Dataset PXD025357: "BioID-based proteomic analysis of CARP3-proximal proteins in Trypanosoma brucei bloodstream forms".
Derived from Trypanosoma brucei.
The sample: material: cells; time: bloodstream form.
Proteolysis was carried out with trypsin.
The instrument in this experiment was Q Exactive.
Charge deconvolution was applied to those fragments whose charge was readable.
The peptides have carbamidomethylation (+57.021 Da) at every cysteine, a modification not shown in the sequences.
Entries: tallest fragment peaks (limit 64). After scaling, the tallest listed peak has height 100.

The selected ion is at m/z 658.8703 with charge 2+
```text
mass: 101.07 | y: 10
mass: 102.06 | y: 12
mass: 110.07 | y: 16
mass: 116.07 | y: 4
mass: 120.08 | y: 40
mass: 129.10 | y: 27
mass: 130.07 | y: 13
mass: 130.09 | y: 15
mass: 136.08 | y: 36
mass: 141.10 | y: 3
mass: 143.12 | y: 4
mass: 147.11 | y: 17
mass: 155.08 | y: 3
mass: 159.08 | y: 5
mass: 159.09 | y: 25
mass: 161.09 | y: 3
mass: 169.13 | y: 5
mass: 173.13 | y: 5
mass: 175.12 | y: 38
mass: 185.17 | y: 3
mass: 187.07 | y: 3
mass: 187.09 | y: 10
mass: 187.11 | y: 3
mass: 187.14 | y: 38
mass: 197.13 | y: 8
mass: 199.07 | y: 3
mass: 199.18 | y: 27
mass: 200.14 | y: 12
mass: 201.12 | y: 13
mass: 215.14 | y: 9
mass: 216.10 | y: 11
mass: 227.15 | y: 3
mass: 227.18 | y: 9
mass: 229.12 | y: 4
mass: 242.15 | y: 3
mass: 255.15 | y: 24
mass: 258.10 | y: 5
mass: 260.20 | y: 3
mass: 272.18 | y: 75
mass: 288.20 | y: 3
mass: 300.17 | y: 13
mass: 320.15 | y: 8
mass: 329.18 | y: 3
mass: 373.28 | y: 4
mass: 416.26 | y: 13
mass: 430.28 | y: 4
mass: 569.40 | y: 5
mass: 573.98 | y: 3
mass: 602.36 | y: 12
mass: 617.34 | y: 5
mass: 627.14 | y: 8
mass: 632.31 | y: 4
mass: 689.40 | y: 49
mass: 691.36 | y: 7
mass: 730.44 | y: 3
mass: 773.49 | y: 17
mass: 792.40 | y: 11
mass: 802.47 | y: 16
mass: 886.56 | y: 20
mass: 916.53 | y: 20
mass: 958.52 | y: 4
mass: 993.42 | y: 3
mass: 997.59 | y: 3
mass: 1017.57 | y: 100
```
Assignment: WITNISSVLQR
Est. probability: 99%
Modifications: none
Theoretical neutral mass: 1315.7248 Da
Matched intensity: 52%
Protein match: Nucleoporin (Tb07.22O10.260, Q57XP4)
Location: 295-305
Taxon: Trypanosoma brucei
Neutral mass: 1315.726 Da
Stretches of unproven order: W1-I2, S7-V8, L9-Q10
Annotation:
```text
mass: 101.07 | y: 10 | annotation: immonium Q
mass: 102.06 | y: 12 | annotation: ?
mass: 110.07 | y: 16 | annotation: ?
mass: 116.07 | y: 4 | annotation: ?
mass: 120.08 | y: 40 | annotation: ?
mass: 129.10 | y: 27 | annotation: ?
mass: 130.07 | y: 13 | annotation: ?
mass: 130.09 | y: 15 | annotation: ?
mass: 136.08 | y: 36 | annotation: ?
mass: 141.10 | y: 3 | annotation: ?
mass: 143.12 | y: 4 | annotation: ?
mass: 147.11 | y: 17 | annotation: ?
mass: 155.08 | y: 3 | annotation: ?
mass: 159.08 | y: 5 | annotation: ?
mass: 159.09 | y: 25 | annotation: immonium W
mass: 161.09 | y: 3 | annotation: ?
mass: 169.13 | y: 5 | annotation: ?
mass: 173.13 | y: 5 | annotation: int(IS-CO)
mass: 175.12 | y: 38 | annotation: y(1)
mass: 185.17 | y: 3 | annotation: ?
mass: 187.07 | y: 3 | annotation: ?
mass: 187.09 | y: 10 | annotation: ?
mass: 187.11 | y: 3 | annotation: int(SV)
mass: 187.14 | y: 38 | annotation: int(IT-CO)
mass: 197.13 | y: 8 | annotation: int(IT-H2O)
mass: 199.07 | y: 3 | annotation: ?
mass: 199.18 | y: 27 | annotation: ?
mass: 200.14 | y: 12 | annotation: ?
mass: 201.12 | y: 13 | annotation: int(IS)
mass: 215.14 | y: 9 | annotation: int(IT)
mass: 216.10 | y: 11 | annotation: int(TN)
mass: 227.15 | y: 3 | annotation: ?
mass: 227.18 | y: 9 | annotation: ?
mass: 229.12 | y: 4 | annotation: ?
mass: 242.15 | y: 3 | annotation: int(LQ)
mass: 255.15 | y: 24 | annotation: ?
mass: 258.10 | y: 5 | annotation: ?
mass: 260.20 | y: 3 | annotation: ?
mass: 272.18 | y: 75 | annotation: a(2)
mass: 288.20 | y: 3 | annotation: ?
mass: 300.17 | y: 13 | annotation: b(2)
mass: 320.15 | y: 8 | annotation: ?
mass: 329.18 | y: 3 | annotation: int(ITN)
mass: 373.28 | y: 4 | annotation: ?
mass: 416.26 | y: 13 | annotation: y(3)
mass: 430.28 | y: 4 | annotation: ?
mass: 569.40 | y: 5 | annotation: ?
mass: 573.98 | y: 3 | annotation: ?
mass: 602.36 | y: 12 | annotation: y(5)
mass: 617.34 | y: 5 | annotation: ?
mass: 627.14 | y: 8 | annotation: ?
mass: 632.31 | y: 4 | annotation: ?
mass: 689.40 | y: 49 | annotation: y(6)
mass: 691.36 | y: 7 | annotation: ?
mass: 730.44 | y: 3 | annotation: ?
mass: 773.49 | y: 17 | annotation: ?
mass: 792.40 | y: 11 | annotation: ?
mass: 802.47 | y: 16 | annotation: y(7)
mass: 886.56 | y: 20 | annotation: ?
mass: 916.53 | y: 20 | annotation: y(8)
mass: 958.52 | y: 4 | annotation: ?
mass: 993.42 | y: 3 | annotation: ?
mass: 997.59 | y: 3 | annotation: ?
mass: 1017.57 | y: 100 | annotation: y(9)
```